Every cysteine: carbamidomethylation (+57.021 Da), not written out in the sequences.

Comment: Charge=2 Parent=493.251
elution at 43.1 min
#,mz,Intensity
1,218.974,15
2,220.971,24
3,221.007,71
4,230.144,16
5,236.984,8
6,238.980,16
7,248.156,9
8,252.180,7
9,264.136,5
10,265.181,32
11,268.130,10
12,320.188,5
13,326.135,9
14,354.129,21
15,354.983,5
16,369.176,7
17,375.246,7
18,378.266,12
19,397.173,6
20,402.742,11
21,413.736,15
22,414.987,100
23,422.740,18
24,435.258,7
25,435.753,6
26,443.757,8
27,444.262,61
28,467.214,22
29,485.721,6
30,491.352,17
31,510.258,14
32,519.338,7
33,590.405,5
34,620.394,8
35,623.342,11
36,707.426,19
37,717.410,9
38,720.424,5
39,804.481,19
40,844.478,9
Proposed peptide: T[Phospho]PSELINK[Label:2H(4)] 99%
Elemental formula: C39H65[2H]4N10O17P | Theoretical neutral mass: 984.4831 Da | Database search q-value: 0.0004 | Taxon: Homo sapiens | Neutral mass: 984.487 Da
Peak identities: 248.16 [y2-17], 265.18 [y2], 268.13 [b3-98], 378.27 [y3], 397.17 [b4-98], 402.74 [y7^2], 444.26 [p-98^2], 491.35 [y4], 510.26 [b5-98], 620.39 [y5], 623.34 [b6-98], 707.43 [y6], 804.48 [y7]

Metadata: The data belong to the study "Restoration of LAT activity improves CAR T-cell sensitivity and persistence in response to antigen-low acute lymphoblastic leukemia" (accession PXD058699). Sample species: Homo sapiens. Sample conditions: strain: Jurkat (CD22BBz CAR clone) co-incubated with NALM6; material: cells; time: 15 min co-incubation; extract: phosphopeptides (TiO2 and Fe-NTA enrichment); fraction: high pH fraction 11. Digestion: trypsin. Tandem mass spectra were obtained on Q Exactive HF-X by means of HCD fragmentation.